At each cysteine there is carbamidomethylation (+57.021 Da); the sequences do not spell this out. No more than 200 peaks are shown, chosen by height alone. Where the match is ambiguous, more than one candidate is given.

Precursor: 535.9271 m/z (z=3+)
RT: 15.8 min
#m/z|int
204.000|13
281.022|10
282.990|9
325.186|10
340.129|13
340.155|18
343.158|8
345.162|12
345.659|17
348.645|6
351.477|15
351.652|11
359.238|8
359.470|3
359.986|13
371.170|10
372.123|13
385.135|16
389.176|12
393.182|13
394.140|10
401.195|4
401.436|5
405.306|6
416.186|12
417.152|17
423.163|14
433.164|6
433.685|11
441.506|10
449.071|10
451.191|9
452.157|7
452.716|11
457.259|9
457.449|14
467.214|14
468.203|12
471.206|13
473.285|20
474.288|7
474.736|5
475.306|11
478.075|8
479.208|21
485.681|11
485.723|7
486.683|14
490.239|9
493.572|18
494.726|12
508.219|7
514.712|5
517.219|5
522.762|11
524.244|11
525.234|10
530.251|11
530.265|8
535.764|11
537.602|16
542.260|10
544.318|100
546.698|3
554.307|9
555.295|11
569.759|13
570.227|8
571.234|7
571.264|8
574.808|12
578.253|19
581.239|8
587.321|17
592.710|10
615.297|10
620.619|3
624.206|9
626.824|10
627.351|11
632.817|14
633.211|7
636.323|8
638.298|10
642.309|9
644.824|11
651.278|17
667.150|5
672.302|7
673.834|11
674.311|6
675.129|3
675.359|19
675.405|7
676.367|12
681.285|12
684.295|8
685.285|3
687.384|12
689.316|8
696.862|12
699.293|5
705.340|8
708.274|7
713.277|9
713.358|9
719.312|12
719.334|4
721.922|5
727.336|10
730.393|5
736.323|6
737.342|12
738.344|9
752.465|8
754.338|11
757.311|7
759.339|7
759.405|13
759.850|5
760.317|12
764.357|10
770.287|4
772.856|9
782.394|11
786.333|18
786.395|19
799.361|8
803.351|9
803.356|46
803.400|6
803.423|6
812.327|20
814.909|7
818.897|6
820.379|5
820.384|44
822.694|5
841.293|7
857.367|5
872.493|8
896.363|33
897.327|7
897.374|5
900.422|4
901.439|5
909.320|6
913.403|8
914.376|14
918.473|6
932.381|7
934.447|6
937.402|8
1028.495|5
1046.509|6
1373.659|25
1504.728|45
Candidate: TN(+0.98)TDKQNQMANAIR (0.95)
Mods: deamidation on N2 | Calculated mass: 1604.7577 Da | Mass error: +1.1 ppm | Matched intensity: 23% | Cleavages seen: 9 of 13 | Protein: Transketolase (tkt, Q57BF3) | Position in protein: 2-15 | Taxon: Brucella abortus | Measured neutral mass: 1604.759 Da
Annotation:
345.16 → b6++
359.24 → y3+
371.17 → QNQ internal
393.18 → b7-H2O++
433.16 → b4+
473.29 → y4+
474.29 → y4+ isotope
530.25 → p-NH3+++
544.32 → y5+
587.32 → y10++
636.32 → y11-NH3++
644.82 → y11++
651.28 → b12-NH3++
675.36 → y6+
676.37 → y6+ isotope
689.32 → b6+
786.33 → b7-NH3+
786.40 → y7-NH3+
803.35 → b7+
803.42 → y7+
900.42 → y8-NH3+
913.40 → b8-H2O+
914.38 → b8-NH3+
1028.50 → y9-NH3+
1504.73 → y13+

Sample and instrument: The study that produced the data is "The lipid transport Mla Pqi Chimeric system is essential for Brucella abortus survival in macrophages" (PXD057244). The sample is from Brucella abortus. Experimental condition: material: cell lysate; extract: Strep-tag affinity pull-down of MpcA (MagStrep XT beads). Peptides were generated by digestion with trypsin. Instrument | timsTOF Pro.